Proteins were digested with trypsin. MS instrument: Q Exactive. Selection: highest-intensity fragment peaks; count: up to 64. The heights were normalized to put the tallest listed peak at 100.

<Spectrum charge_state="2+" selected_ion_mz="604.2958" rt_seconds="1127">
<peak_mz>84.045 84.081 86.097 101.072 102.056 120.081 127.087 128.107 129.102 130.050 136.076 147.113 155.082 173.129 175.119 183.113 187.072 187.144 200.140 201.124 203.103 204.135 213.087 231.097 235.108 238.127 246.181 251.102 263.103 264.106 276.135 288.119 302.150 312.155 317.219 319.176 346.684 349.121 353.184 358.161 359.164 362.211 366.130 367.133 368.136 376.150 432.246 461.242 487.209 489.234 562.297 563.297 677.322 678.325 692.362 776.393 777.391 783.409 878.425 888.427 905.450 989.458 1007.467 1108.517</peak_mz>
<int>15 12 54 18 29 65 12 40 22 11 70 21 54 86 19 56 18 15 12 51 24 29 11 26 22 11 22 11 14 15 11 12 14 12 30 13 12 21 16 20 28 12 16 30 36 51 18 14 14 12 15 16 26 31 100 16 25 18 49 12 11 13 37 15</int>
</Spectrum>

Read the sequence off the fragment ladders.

The neutral mass of the precursor (m/z 604.2958, 2+) is 1206.577 Da.

Stepping through the y ions from the C-terminus, beginning from water plus a proton (19.018):
y1 147.113: +128.095 = K
y2 204.135: +57.022 = G
y3 317.219: +113.084 = L/I
y4 432.246: +115.027 = D
y6 692.362: +260.116 = a gap (could be L/I + M(+15.99), or P + Y, in either order)
y? 878.425: +186.063 = a gap (could be W, or A + D, or E + G, in either order)
y? 1007.467: +129.042 = E
y? 1108.517: +101.050 = T
Delta (MH+ - last y): 99.07 = V

These steps get as far as VTE[gap 186.063][gap 260.116]DLGK, leaving the gaps open. Each L may be isoleucine.

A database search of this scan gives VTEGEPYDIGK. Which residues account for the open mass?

GE weighs 186.064, for the gap of 186.063.
PY weighs 260.116, for the gap of 260.116.
The whole peptide comes to 1206.577 Da, against 1206.577 measured.

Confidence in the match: very high, 99%
Peak labels:
84.045 → imm(E-H2O)
84.081 → imm(K-NH3)
86.097 → imm(L/I)
102.056 → imm(E)
129.102 → y1-H2O
136.076 → imm(Y)
147.113 → y1
173.129 → a2
183.113 → b2-H2O
201.124 → b2
204.135 → y2
288.119 → int(TEG)
312.155 → b3-H2O
317.219 → y3
346.684 → y6²⁺
376.150 → int(PYD)
432.246 → y4
489.234 → int(PYDI)
692.362 → y6
878.425 → y8
989.458 → y9-H2O
1007.467 → y9
1108.517 → y10